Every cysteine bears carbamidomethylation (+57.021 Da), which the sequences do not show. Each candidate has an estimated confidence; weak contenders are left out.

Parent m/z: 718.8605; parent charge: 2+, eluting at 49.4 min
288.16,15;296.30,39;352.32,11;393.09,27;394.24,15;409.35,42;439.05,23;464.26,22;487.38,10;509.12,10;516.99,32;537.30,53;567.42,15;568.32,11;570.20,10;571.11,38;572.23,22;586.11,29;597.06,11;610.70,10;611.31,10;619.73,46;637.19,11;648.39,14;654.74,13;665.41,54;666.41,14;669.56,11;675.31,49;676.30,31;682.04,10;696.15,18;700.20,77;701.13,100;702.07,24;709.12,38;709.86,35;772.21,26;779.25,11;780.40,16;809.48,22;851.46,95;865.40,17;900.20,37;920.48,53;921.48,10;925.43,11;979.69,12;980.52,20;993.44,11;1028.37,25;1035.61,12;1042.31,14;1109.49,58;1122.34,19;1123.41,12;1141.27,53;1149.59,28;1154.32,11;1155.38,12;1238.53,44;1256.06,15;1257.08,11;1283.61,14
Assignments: 851.46 -> y6+, 1109.49 -> y8+, 665.41 -> y5+, 537.30 -> y4+, 1141.27 -> b9+, 619.73 -> y9++, 1238.53 -> y9+, 409.35 -> y3+, 296.30 -> y2+, 900.20 -> b7+, 709.86 -> prec-H2O++, 586.11 -> b5+, 772.21 -> b6+, 1028.37 -> b8+, 439.05 -> b4-H2O+, 980.52 -> y7+, 648.39 -> y5-NH3+, 666.41 -> y5+ iso1, 669.56 -> y10++
Best match: VVEEEWQQIDR(+6.02)
Certainty: 0.99
PTMs: a heavy SILAC label on R11
Formula: C56[13C]6H95N17O22
Precursor mass error: +1.8 ppm
Bond coverage: 9 of 10
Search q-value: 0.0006
Observed mass: 1435.706 Da

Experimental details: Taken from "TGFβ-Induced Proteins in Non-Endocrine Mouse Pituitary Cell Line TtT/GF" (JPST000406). Sample species: Mus musculus. Sample details: strain: TtT/GF; material: cultured cells; silac mix: vehicle (light) and SB431542 TGFβ receptor I inhibitor (heavy); fraction: fraction 2. The peptides come from proteins digested with trypsin. Instrument = LTQ Orbitrap. Expect fragment mass errors of up to 0.5 m/z.